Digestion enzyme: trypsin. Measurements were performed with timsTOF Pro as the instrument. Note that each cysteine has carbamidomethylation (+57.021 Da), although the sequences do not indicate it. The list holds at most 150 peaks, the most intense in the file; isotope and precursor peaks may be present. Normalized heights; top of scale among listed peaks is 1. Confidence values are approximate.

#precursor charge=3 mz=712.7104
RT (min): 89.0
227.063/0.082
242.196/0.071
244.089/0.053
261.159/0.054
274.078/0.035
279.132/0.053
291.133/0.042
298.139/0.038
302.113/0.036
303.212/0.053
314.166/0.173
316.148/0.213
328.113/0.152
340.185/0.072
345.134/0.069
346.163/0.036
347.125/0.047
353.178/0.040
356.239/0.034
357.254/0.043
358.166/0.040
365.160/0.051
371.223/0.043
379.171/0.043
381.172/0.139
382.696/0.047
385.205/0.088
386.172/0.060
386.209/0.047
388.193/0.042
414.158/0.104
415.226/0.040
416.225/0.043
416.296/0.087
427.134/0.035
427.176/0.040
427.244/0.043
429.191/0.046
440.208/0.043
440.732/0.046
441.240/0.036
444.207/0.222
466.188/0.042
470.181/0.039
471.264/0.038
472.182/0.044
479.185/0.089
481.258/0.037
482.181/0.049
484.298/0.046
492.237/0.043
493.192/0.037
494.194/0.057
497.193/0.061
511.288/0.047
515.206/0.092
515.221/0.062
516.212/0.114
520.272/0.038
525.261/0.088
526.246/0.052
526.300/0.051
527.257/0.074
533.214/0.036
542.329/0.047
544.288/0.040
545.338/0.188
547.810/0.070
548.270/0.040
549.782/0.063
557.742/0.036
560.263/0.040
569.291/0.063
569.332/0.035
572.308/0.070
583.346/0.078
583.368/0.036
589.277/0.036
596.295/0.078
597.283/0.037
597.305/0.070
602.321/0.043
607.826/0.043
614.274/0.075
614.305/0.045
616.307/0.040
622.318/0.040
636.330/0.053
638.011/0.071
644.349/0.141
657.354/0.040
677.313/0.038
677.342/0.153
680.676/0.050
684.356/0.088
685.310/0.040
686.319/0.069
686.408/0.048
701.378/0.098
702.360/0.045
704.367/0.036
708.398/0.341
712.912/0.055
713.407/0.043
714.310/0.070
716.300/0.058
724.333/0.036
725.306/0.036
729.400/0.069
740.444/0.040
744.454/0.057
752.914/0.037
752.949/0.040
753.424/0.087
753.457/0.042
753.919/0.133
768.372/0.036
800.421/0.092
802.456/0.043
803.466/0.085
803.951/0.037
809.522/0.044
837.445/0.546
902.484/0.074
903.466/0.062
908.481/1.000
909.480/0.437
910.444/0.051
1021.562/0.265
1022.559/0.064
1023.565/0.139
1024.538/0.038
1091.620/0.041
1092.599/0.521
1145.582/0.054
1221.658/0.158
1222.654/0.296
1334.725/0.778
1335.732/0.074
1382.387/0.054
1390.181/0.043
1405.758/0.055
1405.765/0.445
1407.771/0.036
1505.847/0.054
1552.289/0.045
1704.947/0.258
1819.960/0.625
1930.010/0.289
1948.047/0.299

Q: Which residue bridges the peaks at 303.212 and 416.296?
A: The gap is 113.084, which matches leucine or isoleucine (L/I), residue mass 113.084.

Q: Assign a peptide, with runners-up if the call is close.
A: STQDTVVALEALAEYELKR
Probability correct: 99%

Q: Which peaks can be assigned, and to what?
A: 298.139 DTV-18 internal, 303.212 y_2, 316.148 DTV internal, 385.205 ALEA internal, 386.209 ALEA internal iso1, 414.158 b_4-18, 416.296 y_3, 444.207 QDTV internal, 493.192 AEYE internal, 511.288 y_8^2, 515.206 b_5-18, 533.214 b_5, 545.338 y_4, 602.321 y_10-18^2, 614.274 b_6-18, 708.398 y_5, 752.914 y_13^2, 802.456 y_14^2, 837.445 y_6, 908.481 y_7, 909.480 y_7 iso1, 1021.562 y_8, 1022.559 y_8 iso1, 1092.599 y_9, 1221.658 y_10, 1334.725 y_11, 1335.732 y_11 iso1, 1405.765 y_12, 1704.947 y_15, 1819.960 y_16, 1930.010 y_17-18, 1948.047 y_17

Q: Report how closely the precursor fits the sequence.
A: Theoretical m/z 712.7109; mass error -0.8 ppm.

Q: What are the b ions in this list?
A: b5.